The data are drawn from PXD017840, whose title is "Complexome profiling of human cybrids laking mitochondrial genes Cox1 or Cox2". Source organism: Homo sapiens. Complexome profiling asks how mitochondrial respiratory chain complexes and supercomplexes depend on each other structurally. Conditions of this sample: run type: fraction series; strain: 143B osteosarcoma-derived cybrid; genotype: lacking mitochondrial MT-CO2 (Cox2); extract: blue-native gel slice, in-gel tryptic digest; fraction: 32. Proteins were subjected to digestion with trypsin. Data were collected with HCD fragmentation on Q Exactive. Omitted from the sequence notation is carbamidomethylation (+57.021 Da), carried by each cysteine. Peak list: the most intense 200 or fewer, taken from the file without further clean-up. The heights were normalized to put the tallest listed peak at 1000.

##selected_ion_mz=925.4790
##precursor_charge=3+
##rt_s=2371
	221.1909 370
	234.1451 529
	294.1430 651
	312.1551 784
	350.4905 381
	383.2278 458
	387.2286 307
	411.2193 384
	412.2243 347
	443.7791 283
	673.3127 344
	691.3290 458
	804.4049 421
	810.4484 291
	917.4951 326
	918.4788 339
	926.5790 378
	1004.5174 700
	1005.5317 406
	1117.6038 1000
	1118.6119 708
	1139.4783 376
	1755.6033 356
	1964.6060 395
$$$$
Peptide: [Gln->pyro-Glu]-QTVVSDTELSIVESSVISLLQEAESK, good, 90%
Monoisotopic mass: 2773.4121 Da; Explained intensity: 62%; Measured neutral mass: 2773.415 Da
Interpreted peaks:
y2: 234.15
y6: 691.33
y7: 804.40
y8: 917.50
y9: 1004.52
y10: 1117.60
b3: 312.16
b4: 411.22
y6-H2O: 673.31
b3-H2O: 294.14
a4: 383.23
y10 M+1: 1118.61